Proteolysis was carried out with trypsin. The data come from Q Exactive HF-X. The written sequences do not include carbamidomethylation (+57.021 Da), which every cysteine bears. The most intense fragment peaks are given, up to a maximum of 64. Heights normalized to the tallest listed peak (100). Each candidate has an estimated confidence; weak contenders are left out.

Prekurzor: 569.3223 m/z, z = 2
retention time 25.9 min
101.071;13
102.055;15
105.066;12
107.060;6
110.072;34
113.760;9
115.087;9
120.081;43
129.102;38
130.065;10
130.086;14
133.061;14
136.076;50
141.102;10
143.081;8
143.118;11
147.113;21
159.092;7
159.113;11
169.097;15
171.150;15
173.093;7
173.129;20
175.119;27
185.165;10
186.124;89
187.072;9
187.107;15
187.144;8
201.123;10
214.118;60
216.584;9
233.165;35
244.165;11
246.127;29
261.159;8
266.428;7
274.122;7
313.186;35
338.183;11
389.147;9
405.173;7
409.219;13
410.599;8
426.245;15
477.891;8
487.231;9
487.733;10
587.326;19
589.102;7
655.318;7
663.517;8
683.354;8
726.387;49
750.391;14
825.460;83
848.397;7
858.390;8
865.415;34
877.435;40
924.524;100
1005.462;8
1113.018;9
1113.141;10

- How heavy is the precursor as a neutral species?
  Taking the proton mass 1.00728 off the m/z and then multiplying by 2 gives 1136.630 Da.

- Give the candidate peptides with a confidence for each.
  NVVVSNVPGPR (0.98)

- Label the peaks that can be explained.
  175.119 -> y1; 186.124 -> a2; 214.118 -> b2; 313.186 -> b3; 409.219 -> y4-NH3; 426.245 -> y4; 726.387 -> y7; 825.460 -> y8; 924.524 -> y9

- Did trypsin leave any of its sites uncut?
  The peptide contains none.

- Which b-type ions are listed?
  b2 and b3.

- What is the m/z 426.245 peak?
  At m/z 426.245 the ion is y4, which denotes the last 4 residues (PGPR), charge 1+.